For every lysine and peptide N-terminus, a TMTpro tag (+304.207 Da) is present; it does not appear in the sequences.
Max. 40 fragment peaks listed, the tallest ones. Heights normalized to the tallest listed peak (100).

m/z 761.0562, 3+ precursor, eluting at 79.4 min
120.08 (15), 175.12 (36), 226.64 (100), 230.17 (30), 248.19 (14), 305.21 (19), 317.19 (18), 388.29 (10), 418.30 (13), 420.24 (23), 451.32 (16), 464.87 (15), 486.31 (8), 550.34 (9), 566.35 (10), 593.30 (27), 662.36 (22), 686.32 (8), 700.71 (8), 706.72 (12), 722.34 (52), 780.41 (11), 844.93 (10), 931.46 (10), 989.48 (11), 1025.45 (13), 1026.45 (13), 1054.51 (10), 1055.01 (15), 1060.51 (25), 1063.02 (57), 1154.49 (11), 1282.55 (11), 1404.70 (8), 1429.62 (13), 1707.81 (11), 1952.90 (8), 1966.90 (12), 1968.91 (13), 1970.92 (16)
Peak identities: 175.12 -> y1 +R; 317.19 -> y3 +AA; 593.30 -> y5 +FE; 722.34 -> y6 +E; 1025.45 -> y9 +TSD; 1154.49 -> y10 +E; 1282.55 -> y11 +Q; 1429.62 -> y12 +F; 931.46 -> y13²⁺ +K; 420.24 -> b1 +D; 780.41 -> b8²⁺; 844.93 -> b9²⁺ +E; 120.08 -> immonium F; 305.21 -> tag ion; 1026.45 -> y9 13C
Best hit: DKFQETSDEFEAAR
Conf.: very strong, 99%
Other possibilities: none close
Modifications: only the fixed ones; Formula: C87[13C]14H155N21[15N]4O34; Intensity explained: 38%; Bond coverage: 9 of 13; Protein: Structural maintenance of chromosomes protein 1A (Smc1a, Q9CU62); Location: 1036-1049; Species: Mus musculus; Residues whose order the peaks leave open: T6-D8, F10-E11

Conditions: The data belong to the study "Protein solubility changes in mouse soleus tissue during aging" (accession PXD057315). The sample was prepared from Mus musculus. The study examines how protein solubility changes in mouse soleus muscle during aging, profiling soluble and insoluble (insolubilome) protein fractions. Samples were multiplexed with 18-plex TMT, so each run holds a mix of conditions; the runs are basic pH reverse phase fractions of one TMT mix. Sample conditions: run type: fraction series; material: soleus muscle; fraction: 54. enzyme=trypsin. Tandem mass spectra were obtained on Orbitrap Exploris 480 by means of HCD fragmentation.